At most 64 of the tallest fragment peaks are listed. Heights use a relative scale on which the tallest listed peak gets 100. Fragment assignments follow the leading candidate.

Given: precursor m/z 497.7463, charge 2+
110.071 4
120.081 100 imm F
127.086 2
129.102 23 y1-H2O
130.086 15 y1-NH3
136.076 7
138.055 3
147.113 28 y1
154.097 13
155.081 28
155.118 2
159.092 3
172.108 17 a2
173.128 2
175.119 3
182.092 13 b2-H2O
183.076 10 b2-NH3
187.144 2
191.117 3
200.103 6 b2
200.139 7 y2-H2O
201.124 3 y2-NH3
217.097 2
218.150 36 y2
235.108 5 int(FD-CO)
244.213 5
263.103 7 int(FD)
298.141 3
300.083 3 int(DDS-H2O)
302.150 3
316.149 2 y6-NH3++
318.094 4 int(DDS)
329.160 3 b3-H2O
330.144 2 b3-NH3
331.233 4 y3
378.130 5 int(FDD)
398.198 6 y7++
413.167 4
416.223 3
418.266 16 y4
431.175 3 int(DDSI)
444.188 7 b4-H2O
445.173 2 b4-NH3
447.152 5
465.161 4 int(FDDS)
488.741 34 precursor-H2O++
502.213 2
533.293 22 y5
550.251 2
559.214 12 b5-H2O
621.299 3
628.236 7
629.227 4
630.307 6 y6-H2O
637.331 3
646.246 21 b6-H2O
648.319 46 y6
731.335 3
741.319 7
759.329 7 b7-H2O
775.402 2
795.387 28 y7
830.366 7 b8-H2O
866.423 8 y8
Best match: QAFDDSIAK
Confidence: 0.99
Also possible: nothing close
PTMs: none; Calculated mass: 993.4767 Da; Error: +1.3 ppm; Protein: 14-3-3 protein 3 (EHI_006810, P42650); Organism: Entamoeba histolytica

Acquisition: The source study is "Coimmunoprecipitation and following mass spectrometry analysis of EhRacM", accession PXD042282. Organism: Entamoeba histolytica HM-1:IMSS. Recorded for this sample: strain: HM-1:IMSS; material: trophozoites; genotype: empty vector (pEhEx-HA mock); treatment: DSP crosslinking; medium: BIS medium; extract: anti-HA co-immunoprecipitation eluate. Digestion: trypsin. MS/MS acquired on Orbitrap Fusion Lumos.